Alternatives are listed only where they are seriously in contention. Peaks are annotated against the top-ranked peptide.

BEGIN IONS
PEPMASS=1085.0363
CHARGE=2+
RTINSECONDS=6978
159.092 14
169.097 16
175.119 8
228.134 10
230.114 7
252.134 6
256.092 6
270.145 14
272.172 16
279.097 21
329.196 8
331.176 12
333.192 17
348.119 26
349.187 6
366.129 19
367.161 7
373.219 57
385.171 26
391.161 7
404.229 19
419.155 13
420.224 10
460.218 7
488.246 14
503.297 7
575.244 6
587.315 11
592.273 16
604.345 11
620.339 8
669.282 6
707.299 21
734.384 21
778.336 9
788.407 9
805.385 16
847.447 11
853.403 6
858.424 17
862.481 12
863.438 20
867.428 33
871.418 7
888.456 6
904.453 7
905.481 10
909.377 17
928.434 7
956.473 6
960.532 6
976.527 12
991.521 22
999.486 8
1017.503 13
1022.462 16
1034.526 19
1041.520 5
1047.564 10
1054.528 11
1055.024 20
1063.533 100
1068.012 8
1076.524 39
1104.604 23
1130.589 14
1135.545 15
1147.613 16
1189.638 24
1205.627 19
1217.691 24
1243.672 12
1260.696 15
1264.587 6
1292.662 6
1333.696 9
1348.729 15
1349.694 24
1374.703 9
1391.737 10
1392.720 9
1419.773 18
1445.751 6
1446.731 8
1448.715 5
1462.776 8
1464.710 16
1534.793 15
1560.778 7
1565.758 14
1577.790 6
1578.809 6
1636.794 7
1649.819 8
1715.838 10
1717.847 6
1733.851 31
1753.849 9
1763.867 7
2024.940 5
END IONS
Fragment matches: y1 (175.12) | y2 (272.17) | y3 (373.22) | b4-NH3 (460.22) | y4 (488.25) | b5-NH3 (575.24) | y5 (587.32) | b5 (592.27) | b6 (707.30) | y6 (734.38) | b7 (778.34) | y7-NH3 (888.46) | y7 (905.48) | b8 (909.38) | y8-NH3 (1017.50) | b9 (1022.46) | y8 (1034.53) | p-NH3 2+ (1076.52) | y9-NH3 (1130.59) | b10 (1135.55) | y9 (1147.61) | y10-NH3 (1243.67) | y10 (1260.70) | b11 (1264.59) | y11-NH3 (1374.70) | y11 (1391.74) | y12-NH3 (1445.75) | y12 (1462.78) | y13-NH3 (1560.78) | y13 (1577.79)
Rank 1: KSFNDDAMLIEK(carb)FVDTPR [90%]
Mods: carbamylation on K12
Elemental formula: C95H149N25O31S
Calculated monoisotopic mass: 2168.0572 Da
Precursor error: +0.4 ppm
Bonds covered: 13 of 17
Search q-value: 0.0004
Protein: Methylcrotonoyl-CoA carboxylase subunit alpha, mitochondrial (MCCC1, Q96RQ3)
Protein's organism: Homo sapiens
Precursor neutral mass: 2168.058 Da
Order not fixed by the main ion series: K1-D5

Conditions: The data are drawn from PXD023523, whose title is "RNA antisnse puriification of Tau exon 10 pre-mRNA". The sample was sourced from Homo sapiens. Conditions of this sample: strain: SH-SY5Y; material: cells; genotype: stably expressing Tau minigene; treatment: Tau minigene pre-mRNA probe pull-down; extract: RNA antisense purification after UV crosslinking. The protease here was trypsin. The mass spectrometer used was Q Exactive HF, with HCD as the fragmentation method.